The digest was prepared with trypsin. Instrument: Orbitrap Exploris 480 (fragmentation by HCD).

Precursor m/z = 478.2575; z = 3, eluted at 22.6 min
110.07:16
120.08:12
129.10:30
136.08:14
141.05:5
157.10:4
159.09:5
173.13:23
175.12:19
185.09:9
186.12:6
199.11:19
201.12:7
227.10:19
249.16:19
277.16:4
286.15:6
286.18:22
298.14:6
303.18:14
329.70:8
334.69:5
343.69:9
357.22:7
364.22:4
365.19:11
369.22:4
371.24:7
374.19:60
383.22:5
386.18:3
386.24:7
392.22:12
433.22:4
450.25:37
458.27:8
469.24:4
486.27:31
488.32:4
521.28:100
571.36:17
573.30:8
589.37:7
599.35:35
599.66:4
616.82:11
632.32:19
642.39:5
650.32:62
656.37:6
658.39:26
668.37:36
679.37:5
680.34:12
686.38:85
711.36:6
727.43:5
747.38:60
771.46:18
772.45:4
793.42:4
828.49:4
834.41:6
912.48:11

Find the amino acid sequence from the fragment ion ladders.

Precursor m/z 478.2575, charge 3+, neutral mass 1431.751 Da.

y-ion series, C-terminus onward, starting at 19.018 (water plus a proton):
y1 175.12: +156.10 = R
y2 303.18: +128.06 = Q
y3 450.25: +147.07 = F
y4 521.28: +71.03 = A
y5 650.32: +129.04 = E
y6 747.38: +97.06 = P
y7 834.41: +87.03 = S
What remains between the final y ion and the whole peptide (MH+)? 598.35 = a stretch that the mass alone does not identify

The b-ion series, read from the N-terminus, with a start of 1.007 (one proton):
b2 201.12: +200.11 = possibly L/I + S, or T + V (order not shown)
b3 357.22: +156.10 = R
b4 486.27: +129.05 = E
b5 599.35: +113.08 = L/I
b6 686.38: +87.03 = S
b8 912.48: +226.10 = possibly E + P (order not shown)

From these steps alone: [200.11]RELSPEAFQR. Any L could be I.

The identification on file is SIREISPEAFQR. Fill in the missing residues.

Gap 200.11 -> SI (200.116)
Calculated mass 1431.747 Da; observed 1431.751 Da.

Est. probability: 0.99
Peak assignments: 120.08 [F immonium]; 157.10 [internal-SP-CO]; 173.13 [a2]; 175.12 [y1]; 185.09 [internal-SP]; 199.11 [internal-PE-CO]; 201.12 [b2]; 227.10 [internal-PE]; 286.15 [y2-NH3]; 298.14 [internal-PEA]; 303.18 [y2]; 334.69 [b6-H2O 2+]; 343.69 [b6 2+]; 357.22 [b3]; 365.19 [y6-H2O 2+]; 374.19 [y6 2+]; 383.22 [b7-H2O 2+]; 392.22 [b7 2+]; 433.22 [y3-NH3]; 450.25 [y3]; 458.27 [a4]; 469.24 [b4-NH3]; 486.27 [b4]; 521.28 [y4]; 571.36 [a5]; 599.35 [b5]; 616.82 [y10 2+]; 632.32 [y5-H2O]; 650.32 [y5]; 658.39 [a6]; 668.37 [b6-H2O]; 686.38 [b6]; 747.38 [y6]; 834.41 [y7]; 912.48 [b8]